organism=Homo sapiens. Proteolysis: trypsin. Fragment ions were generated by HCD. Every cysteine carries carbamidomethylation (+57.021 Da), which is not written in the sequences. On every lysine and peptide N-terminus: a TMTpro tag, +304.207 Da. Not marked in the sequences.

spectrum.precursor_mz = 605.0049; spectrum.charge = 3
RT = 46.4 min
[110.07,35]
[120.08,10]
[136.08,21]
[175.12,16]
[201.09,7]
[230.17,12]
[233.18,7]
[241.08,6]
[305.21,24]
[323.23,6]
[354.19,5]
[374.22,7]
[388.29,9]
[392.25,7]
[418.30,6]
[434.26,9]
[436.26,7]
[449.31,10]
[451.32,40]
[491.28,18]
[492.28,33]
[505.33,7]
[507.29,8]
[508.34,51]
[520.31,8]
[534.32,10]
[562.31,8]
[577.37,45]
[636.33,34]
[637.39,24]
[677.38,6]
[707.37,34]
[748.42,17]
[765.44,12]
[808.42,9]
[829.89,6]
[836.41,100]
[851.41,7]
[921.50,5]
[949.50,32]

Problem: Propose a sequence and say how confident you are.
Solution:
  MAEAELVQEGK (very strong, 99%)

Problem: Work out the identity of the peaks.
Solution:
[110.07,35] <?>
[120.08,10] <?>
[136.08,21] <?>
[175.12,16] <?>
[201.09,7] <internal AE>
[230.17,12] <?>
[233.18,7] <?>
[241.08,6] <?>
[305.21,24] <intact tag>
[323.23,6] <?>
[354.19,5] <?>
[374.22,7] <y4-H2O^2+>
[388.29,9] <?>
[392.25,7] <?>
[418.30,6] <?>
[434.26,9] <?>
[436.26,7] <b1>
[449.31,10] <?>
[451.32,40] <y1>
[491.28,18] <?>
[492.28,33] <?>
[505.33,7] <?>
[507.29,8] <b2>
[508.34,51] <y2>
[520.31,8] <?>
[534.32,10] <?>
[562.31,8] <?>
[577.37,45] <?>
[636.33,34] <b3>
[637.39,24] <y3>
[677.38,6] <?>
[707.37,34] <b4>
[748.42,17] <y4-NH3>
[765.44,12] <y4>
[808.42,9] <a5>
[829.89,6] <?>
[836.41,100] <b5>
[851.41,7] <?>
[921.50,5] <a6>
[949.50,32] <b6>

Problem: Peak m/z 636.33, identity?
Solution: At m/z 636.33 the ion is b3, which denotes the first 3 residues (MAE), charge 1+.

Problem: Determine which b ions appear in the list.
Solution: b1, b2, b3, b4, b5 and b6.

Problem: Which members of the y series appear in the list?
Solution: y1, y2, y3 and y4.